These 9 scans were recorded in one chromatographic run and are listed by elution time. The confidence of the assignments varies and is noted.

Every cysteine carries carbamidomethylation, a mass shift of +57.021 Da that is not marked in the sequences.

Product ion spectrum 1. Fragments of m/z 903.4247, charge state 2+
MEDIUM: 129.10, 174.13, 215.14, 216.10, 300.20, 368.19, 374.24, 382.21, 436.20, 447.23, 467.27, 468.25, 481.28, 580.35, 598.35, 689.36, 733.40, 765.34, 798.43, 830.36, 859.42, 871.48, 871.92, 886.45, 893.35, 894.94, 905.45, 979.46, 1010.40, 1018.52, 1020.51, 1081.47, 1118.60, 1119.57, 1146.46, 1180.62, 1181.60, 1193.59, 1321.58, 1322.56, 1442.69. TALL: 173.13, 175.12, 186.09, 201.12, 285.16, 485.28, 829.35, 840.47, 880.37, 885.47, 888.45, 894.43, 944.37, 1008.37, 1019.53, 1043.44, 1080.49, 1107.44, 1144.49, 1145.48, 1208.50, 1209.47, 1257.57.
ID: TVVGQITVDMM[Dioxidation]YGGM[Oxidation]R
Estimated confidence: likely
Alternative assignments: TVVGQITVDM[Oxidation]M[Dioxidation]YGGMR (unlikely)
Protein match: Citrate synthase, mitochondrial (CS, O75390) | Species: Homo sapiens
Fragment matches (top candidate):
- 175.12: y1
- 436.20: y4
- 893.35: y7
- 1008.37: y8
- 1107.44: y9
- 1208.50: y10
- 1321.58: y11
- 201.12: b2
- 300.20: b3
- 485.28: b5
- 598.35: b6
- 829.35: y7-CH4SO
- 944.37: y8-CH4SO
- 1043.44: y9-CH4SO
- 1144.49: y10-CH4SO
- 1257.57: y11-CH4SO
- 467.27: b5-H2O
- 468.25: b5-NH3
- 580.35: b6-H2O
- 173.13: a2
- 894.43: precursor-H2O^2
- 285.16: int VGQ

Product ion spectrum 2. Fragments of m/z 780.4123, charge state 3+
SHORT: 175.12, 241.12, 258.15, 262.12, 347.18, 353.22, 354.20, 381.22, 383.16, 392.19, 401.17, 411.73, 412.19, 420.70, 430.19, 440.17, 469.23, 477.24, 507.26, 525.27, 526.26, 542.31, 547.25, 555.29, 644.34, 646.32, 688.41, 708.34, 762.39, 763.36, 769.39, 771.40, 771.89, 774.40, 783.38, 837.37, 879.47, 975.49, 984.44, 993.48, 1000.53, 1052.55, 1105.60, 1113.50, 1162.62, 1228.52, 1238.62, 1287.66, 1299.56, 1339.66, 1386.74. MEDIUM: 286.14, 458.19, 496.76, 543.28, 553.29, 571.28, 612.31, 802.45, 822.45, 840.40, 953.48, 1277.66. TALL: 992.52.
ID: K[Methyl]TFPTVNPTTGEVIGHVAEGDR
Estimated confidence: likely
Fragment matches:
- 175.12: y1
- 547.25: y5
- 646.32: y6
- 783.38: y7
- 392.19: y7^2
- 840.40: y8
- 420.70: y8^2
- 953.48: y9
- 477.24: y9^2
- 1052.55: y10
- 1238.62: y12
- 1339.66: y13
- 769.39: y15^2
- 688.41: b6
- 802.45: b7
- 1287.66: b12
- 644.34: b12^2
- 1386.74: b13
- 412.19: y8-NH3^2
- 774.40: precursor-H2O^3
- 286.14: int GEV

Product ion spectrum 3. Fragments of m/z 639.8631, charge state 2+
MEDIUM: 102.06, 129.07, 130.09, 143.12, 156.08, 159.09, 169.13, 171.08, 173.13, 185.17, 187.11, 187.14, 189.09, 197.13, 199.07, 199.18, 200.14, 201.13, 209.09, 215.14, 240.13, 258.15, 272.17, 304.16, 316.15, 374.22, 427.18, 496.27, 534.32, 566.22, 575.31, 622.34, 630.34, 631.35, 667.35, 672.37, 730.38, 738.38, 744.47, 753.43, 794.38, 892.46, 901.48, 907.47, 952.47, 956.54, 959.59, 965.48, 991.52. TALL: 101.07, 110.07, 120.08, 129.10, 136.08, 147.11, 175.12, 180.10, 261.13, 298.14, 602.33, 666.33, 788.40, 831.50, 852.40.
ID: [Formyl]-YQKSTELLIR
Estimated confidence: possible
Fragment matches:
- 175.12: y1
- 744.47: y6
- 831.50: y7
- 959.59: y8
- 991.52: b8
- 496.27: b8^2
- 631.35: precursor-NH3^2
- 101.07: imm. Q
- 102.06: imm. E
- 136.08: imm. Y

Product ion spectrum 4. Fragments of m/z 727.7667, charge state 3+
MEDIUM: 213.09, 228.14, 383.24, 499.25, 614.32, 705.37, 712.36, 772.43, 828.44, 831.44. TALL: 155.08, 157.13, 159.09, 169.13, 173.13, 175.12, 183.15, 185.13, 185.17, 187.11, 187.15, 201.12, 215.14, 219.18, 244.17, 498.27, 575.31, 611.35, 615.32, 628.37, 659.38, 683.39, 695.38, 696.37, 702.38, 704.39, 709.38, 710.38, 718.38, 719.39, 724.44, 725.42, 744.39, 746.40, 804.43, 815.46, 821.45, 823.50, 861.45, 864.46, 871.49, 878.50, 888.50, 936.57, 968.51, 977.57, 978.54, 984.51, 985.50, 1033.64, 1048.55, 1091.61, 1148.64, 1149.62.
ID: LTYK[Dimethyl]TVSGVNGPLVILDHVK
Estimated confidence: likely
Fragment matches:
- 383.24: y3
- 498.27: y4
- 611.35: y5
- 724.44: y6
- 823.50: y7
- 1033.64: y9
- 215.14: b2
- 878.50: b8
- 977.57: b9
- 1091.61: b10
- 1148.64: b11
- 815.46: y16-H2O^2
- 187.15: a2

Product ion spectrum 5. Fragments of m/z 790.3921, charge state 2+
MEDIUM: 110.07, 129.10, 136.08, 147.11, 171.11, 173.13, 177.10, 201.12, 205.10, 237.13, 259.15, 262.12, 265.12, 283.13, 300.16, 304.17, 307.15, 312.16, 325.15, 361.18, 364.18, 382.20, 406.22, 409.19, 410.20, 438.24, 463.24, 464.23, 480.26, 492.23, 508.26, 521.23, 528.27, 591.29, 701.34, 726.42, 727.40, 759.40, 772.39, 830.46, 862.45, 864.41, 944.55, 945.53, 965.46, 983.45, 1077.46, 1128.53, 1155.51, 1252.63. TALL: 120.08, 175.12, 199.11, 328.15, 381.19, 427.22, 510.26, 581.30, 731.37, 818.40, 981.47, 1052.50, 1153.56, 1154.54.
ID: [Formyl]-GLEVTAYSPLGSSDR
Estimated confidence: probable
Modified residues: formylation on the N-terminus | Protein match: Aldo-keto reductase family 1 member A1 (AKR1A1, P14550) | Species: Homo sapiens
Fragment matches:
- 175.12: y1
- 521.23: y5
- 731.37: y7
- 818.40: y8
- 981.47: y9
- 1052.50: y10
- 1153.56: y11
- 1252.63: y12
- 199.11: b2
- 328.15: b3
- 427.22: b4
- 528.27: b5
- 510.26: b5-H2O
- 581.30: b6-H2O
- 171.11: a2
- 300.16: a3
- 173.13: int VT-CO
- 201.12: int VT
- 136.08: imm. Y

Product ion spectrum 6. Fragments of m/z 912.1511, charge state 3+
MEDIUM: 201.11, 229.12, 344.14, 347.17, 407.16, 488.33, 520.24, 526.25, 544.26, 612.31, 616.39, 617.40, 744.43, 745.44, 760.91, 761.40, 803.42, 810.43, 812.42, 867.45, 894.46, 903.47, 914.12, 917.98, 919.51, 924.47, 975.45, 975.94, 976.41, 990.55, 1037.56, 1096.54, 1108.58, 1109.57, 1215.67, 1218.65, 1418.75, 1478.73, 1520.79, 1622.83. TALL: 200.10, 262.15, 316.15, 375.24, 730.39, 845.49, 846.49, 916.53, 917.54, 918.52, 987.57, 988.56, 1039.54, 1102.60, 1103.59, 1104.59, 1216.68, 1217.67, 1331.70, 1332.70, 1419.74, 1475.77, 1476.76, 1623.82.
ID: SLDLDISK[Formyl]TNVNGGAIALGHPLGGSGSR
Estimated confidence: possible
Fragment matches:
- 262.15: y2
- 520.24: y6
- 730.39: y8
- 867.45: y9
- 924.47: y10
- 1037.56: y11
- 1108.58: y12
- 1520.79: y17
- 760.91: y17^2
- 810.43: y18^2
- 917.98: y20^2
- 1039.54: y22^2
- 316.15: b3
- 544.26: b5
- 1331.70: y15-H2O
- 1332.70: y15-NH3
- 526.25: b5-H2O
- 344.14: int DLD

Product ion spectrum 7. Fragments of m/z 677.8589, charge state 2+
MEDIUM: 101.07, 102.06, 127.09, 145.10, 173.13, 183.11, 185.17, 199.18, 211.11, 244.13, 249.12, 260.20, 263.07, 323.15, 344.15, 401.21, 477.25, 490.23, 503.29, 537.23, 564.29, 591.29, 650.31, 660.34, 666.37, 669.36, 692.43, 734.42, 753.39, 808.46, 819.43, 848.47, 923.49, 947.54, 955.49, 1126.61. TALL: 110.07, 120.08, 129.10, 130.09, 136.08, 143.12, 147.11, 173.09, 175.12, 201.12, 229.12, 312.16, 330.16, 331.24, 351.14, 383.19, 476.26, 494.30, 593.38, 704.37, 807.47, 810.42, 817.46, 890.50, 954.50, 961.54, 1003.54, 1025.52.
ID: [Formyl]-TVTAM[Oxidation]DVVYALK
Estimated confidence: probable
Modified residues: formylation on the N-terminus and oxidation on M5 | Protein match: Histone H4 (H4C1, P62805) | Species: Homo sapiens
Fragment matches:
- 147.11: y1
- 260.20: y2
- 331.24: y3
- 494.30: y4
- 593.38: y5
- 692.43: y6
- 807.47: y7
- 954.50: y8
- 1025.52: y9
- 229.12: b2
- 330.16: b3
- 401.21: b4
- 129.10: y1-H2O
- 130.09: y1-NH3
- 890.50: y8-CH4SO
- 961.54: y9-CH4SO
- 211.11: b2-H2O
- 312.16: b3-H2O
- 383.19: b4-H2O
- 102.06: a1
- 201.12: a2
- 136.08: imm. Y

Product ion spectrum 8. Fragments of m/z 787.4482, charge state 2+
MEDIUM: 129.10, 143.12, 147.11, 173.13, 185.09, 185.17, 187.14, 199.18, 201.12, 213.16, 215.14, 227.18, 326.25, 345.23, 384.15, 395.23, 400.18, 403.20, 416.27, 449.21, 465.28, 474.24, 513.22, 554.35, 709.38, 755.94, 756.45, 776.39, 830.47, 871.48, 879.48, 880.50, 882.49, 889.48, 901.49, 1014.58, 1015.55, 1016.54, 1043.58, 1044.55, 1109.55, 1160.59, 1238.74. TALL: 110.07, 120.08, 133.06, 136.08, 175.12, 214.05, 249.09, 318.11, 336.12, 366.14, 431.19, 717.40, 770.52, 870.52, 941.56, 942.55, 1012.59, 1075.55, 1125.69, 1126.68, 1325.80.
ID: TM[Oxidation]SLLAANNLLAGLR
Estimated confidence: confident
Modified residues: oxidation on M2 | Protein match: Glyoxylate reductase/hydroxypyruvate reductase (GRHPR, Q9UBQ7) | Species: Homo sapiens
Fragment matches:
- 175.12: y1
- 345.23: y3
- 416.27: y4
- 870.52: y8
- 941.56: y9
- 1012.59: y10
- 1125.69: y11
- 1238.74: y12
- 1325.80: y13
- 249.09: b2
- 336.12: b3
- 449.21: b4
- 185.09: b2-CH4SO
- 318.11: b3-H2O
- 431.19: b4-H2O

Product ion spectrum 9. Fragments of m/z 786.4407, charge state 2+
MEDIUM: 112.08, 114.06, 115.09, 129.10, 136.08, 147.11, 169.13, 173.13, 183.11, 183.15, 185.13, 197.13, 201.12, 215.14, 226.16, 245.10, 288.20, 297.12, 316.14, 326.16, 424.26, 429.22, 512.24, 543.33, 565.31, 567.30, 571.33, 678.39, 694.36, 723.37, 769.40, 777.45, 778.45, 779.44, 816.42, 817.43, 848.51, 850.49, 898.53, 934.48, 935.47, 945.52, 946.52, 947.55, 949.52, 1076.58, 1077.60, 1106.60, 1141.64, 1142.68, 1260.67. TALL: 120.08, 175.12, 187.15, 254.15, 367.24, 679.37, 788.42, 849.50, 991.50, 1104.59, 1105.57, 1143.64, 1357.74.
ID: LTPK[Formyl]IGFPWSEIR
Estimated confidence: probable
Modified residues: formylation on K4
Fragment matches:
- 175.12: y1
- 288.20: y2
- 934.48: y7
- 991.50: y8
- 1104.59: y9
- 1357.74: y11
- 679.37: y11^2
- 769.40: y6-H2O
- 197.13: b2-H2O
- 187.15: a2
- 367.24: int PK[Formyl]I
- 571.33: int PK[Formyl]IGF
- 120.08: imm. F

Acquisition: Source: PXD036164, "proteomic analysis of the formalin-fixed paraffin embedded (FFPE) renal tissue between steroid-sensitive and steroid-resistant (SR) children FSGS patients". The sample was obtained from Homo sapiens. Experimental condition: material: kidney biopsy, formalin-fixed paraffin-embedded; clinical group: focal segmental glomerulosclerosis (children). Proteins were proteolysed with trypsin. MS/MS on Q Exactive HF, fragmentation by HCD.